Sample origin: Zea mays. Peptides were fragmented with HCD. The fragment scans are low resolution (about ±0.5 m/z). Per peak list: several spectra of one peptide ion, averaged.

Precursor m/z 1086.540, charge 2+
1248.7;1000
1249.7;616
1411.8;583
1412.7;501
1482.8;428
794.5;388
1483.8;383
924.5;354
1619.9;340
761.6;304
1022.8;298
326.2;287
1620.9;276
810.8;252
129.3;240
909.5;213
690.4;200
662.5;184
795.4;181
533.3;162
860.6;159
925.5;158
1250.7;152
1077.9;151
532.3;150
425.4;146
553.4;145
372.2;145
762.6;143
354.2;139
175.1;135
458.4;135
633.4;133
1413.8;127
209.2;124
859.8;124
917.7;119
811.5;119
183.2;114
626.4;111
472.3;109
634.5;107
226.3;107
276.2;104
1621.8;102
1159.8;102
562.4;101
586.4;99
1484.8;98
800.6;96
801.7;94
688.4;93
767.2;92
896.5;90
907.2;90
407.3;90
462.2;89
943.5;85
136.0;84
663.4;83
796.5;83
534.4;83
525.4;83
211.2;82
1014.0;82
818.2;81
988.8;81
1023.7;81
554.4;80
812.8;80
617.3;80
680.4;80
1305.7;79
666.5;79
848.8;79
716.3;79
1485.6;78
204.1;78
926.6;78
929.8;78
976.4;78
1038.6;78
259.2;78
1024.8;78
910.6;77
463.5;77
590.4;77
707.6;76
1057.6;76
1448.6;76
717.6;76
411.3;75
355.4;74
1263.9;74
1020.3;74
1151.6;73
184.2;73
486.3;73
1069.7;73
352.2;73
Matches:
1. GAPIDVHAYPLEDQYNITR, near certain, 99%
Modifications: none
Chemical formula: C97H146N26O31
Explained intensity: 55%
Bond coverage: 14 of 18
Fragment assignments: 1248.7: y10, 1249.7: y10 13C, 1411.8: y11, 1412.7: y11 13C, 1482.8: y12, 794.5: y6, 1483.8: y12 13C, 924.5: b9, 1619.9: y13, 761.6: b8, 1022.8: y17²⁺, 1620.9: y13 13C, 129.3: b2, 909.5: y7, 690.4: b7, 662.5: a7, 795.4: y6 13C, 925.5: b9 13C, 1077.9: p-H2O²⁺, 553.4: b6, 762.6: b8 13C, 175.1: y1, 917.7: y15²⁺, 226.3: b3, 276.2: y2, 136.0: Y immonium, 525.4: a6, 666.5: y5, 1038.6: y8, 259.2: y2-NH3, 910.6: y7 13C, 1151.6: y9, 486.3: y4-NH3